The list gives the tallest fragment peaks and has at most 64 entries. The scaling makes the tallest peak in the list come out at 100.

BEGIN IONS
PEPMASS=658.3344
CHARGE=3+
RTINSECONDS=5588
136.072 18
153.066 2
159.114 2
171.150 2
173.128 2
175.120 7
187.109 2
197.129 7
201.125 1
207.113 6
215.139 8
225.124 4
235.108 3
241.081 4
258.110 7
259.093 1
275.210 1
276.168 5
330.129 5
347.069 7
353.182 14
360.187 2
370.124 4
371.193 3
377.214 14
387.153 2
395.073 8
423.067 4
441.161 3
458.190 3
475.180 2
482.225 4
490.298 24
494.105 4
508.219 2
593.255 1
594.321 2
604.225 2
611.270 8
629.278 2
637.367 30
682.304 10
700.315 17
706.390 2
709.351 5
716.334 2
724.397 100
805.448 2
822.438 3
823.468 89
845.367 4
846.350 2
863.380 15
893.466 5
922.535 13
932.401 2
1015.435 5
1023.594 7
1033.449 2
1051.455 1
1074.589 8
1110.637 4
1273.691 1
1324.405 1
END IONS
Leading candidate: ELQEEAYSTVVSFLTTR
Posterior probability: 99%
Modifications: none
Monoisotopic mass: 1971.9789 Da
Precursor error: +1.2 ppm
Share of listed intensity explained: 80%
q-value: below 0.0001
Source protein: F1-ATP synthase assembly protein (SMACR_01354, A0A8S8ZXD7)
Residues: 152-168
Order not fixed by the main ion series: E1-Q3
Marked peaks:
mz,ion
175.120,y1 +R
276.168,y2 +T
377.214,y3 +T
490.298,y4 +L
637.367,y5 +F
724.397,y6 +S
823.468,y7 +V
922.535,y8 +V
1023.594,y9 +T
1273.691,y11 +YS
371.193,b3 +ELQ
629.278,b5 +EE
700.315,b6 +A
863.380,b7 +Y
1051.455,b9 +ST
360.187,y3-17
706.390,y6-18
225.124,b2-18
353.182,b3-18
482.225,b4-18
611.270,b5-18
682.304,b6-18
845.367,b7-18
846.350,b7-17
932.401,b8-18
1033.449,b9-18
215.139,a2
159.114,internal VS-28
173.128,internal TV-28
187.109,internal VS
201.125,internal TV
207.113,internal AY-28
235.108,internal AY
241.081,internal EE-18
258.110,internal QE
259.093,internal EE
330.129,internal EEA
387.153,internal QEE
458.190,internal QEEA

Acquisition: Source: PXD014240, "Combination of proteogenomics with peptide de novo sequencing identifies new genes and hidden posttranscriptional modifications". The sample was obtained from Sordaria macrospora. Recorded for this sample: strain: R19027 (wild type); genotype: wild type; genome: PRJNA391581; material: mycelium; time: 7 days; medium: BMM liquid medium; method: trypsin digestion, pH 8. Proteins were digested with trypsin.